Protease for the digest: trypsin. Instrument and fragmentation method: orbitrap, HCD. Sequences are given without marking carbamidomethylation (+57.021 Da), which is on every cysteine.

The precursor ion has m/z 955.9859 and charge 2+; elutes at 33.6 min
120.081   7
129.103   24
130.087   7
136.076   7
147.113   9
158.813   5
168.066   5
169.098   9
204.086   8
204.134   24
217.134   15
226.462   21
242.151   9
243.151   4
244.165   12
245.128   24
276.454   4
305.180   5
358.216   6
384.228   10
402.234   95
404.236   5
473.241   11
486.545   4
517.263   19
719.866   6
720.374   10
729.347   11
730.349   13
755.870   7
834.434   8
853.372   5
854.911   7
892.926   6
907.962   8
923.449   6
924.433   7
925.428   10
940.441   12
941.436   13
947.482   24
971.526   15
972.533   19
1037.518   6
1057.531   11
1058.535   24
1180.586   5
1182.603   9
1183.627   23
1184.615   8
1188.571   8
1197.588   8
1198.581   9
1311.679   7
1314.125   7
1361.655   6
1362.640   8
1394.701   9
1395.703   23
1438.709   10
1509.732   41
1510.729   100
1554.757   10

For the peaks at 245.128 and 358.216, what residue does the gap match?
The residue mass of leucine or isoleucine (L/I) is 113.084, which matches the gap of 113.088.

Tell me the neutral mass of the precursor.
The expression (m/z − 1.00728) × 2 evaluates to 1909.957 Da.

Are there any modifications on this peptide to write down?
No reportable modification.

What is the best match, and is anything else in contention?
PFIDQLTRPNPDDPTGK (0.99)

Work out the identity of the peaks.
120.08 = imm. F, 129.10 = y1-H2O, 130.09 = y1-NH3, 147.11 = y1, 204.13 = y2, 217.13 = a2, 242.15 = int(QL), 245.13 = b2, 305.18 = y3, 358.22 = b3, 384.23 = y4-H2O, 402.23 = y4, 473.24 = b4, 517.26 = y5, 719.87 = y13(2+), 720.37 = y13(2+) iso1, 729.35 = y7, 940.44 = y9, 941.44 = y9 iso1, 947.48 = precursor-NH3(2+), 971.53 = b8, 1182.60 = b10, 1197.59 = y11, 1394.70 = b12, 1438.71 = y13, 1509.73 = b13

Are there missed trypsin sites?
Zero missed sites.

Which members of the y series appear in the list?
y1, y2, y3, y4, y5, y7, y9, y11 and y13.